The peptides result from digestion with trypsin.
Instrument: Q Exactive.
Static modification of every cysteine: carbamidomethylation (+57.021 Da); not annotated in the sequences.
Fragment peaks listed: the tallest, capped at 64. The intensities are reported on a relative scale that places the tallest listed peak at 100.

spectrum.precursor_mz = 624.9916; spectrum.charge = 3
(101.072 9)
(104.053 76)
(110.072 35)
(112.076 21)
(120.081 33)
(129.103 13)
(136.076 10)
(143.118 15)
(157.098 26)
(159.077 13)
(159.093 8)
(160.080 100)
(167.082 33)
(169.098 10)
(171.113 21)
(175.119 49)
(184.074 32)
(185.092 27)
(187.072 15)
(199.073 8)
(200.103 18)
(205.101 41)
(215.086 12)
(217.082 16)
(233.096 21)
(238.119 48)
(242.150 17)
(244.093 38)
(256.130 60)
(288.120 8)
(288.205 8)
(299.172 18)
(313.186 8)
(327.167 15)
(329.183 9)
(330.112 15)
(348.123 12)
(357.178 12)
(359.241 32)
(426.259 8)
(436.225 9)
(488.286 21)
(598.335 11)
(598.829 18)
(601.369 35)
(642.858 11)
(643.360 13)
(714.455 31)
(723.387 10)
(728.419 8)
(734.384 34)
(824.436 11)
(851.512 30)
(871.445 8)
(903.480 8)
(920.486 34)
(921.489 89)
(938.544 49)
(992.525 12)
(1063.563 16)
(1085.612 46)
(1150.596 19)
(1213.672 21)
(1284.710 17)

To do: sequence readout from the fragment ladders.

The precursor's neutral mass is 1871.953 Da, given m/z 624.9916 and charge 3+.

The y ions, taken from the C-terminus, build up from water plus a proton (19.018):
y1 175.119: +156.101 = R
y2 288.205: +113.086 = L/I
y3 359.241: +71.036 = A
y4 488.286: +129.045 = E
y5 601.369: +113.083 = L/I
y6 714.455: +113.086 = L/I
y7 851.512: +137.057 = H
y8 938.544: +87.032 = S
y9 1085.612: +147.068 = F
y10 1213.672: +128.060 = Q
y11 1284.710: +71.038 = A
Subtract the last y ion from the whole peptide (MH+): 588.25 = a stretch of undetermined residues

The b ions, taken from the N-terminus, build up from a proton (1.007):
b2 233.096: +232.089 = a mass that would fit M + T
b3 348.123: +115.027 = D

Given the precursor mass, the b ion at 348.123 and the y ion at 1284.710 break bonds that are 241.13 apart: a mass that would fit L/I + Q

Reading, N- to C-terminus: <232.089>D<241.13>AQFSHLLEALR (unresolved stretches are given as masses). L is written for L/I.

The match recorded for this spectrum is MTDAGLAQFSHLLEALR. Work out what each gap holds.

232.089: MT, 232.088 by calculation
241.13: AGL, 241.143 by calculation
The peptide's calculated mass is 1871.956 Da.

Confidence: 99%
Peak annotations: 101.072 Imm-Q, 104.053 Imm-M, 110.072 Imm-H, 120.081 Imm-F, 143.118 GL-CO internal, 159.077 DA-CO internal, 171.113 GL internal, 175.119 y(1), 187.072 DA internal, 199.073 TD-H2O internal, 200.103 AQ internal, 205.101 a(2), 215.086 b(2)-H2O, 217.082 TD internal, 233.096 b(2), 242.150 AGL internal, 244.093 DAG internal, 288.120 TDA internal, 288.205 y(2), 313.186 LAQ internal, 330.112 b(3)-H2O, 348.123 b(3), 357.178 DAGL internal, 359.241 y(3), 426.259 y(7)^2+, 488.286 y(4), 598.335 y(10)-H2O^2+, 598.829 y(10)-NH3^2+, 601.369 y(5), 642.858 y(11)^2+, 643.360 y(11)^2+ isotope, 714.455 y(6), 851.512 y(7), 938.544 y(8), 1085.612 y(9), 1213.672 y(10), 1284.710 y(11)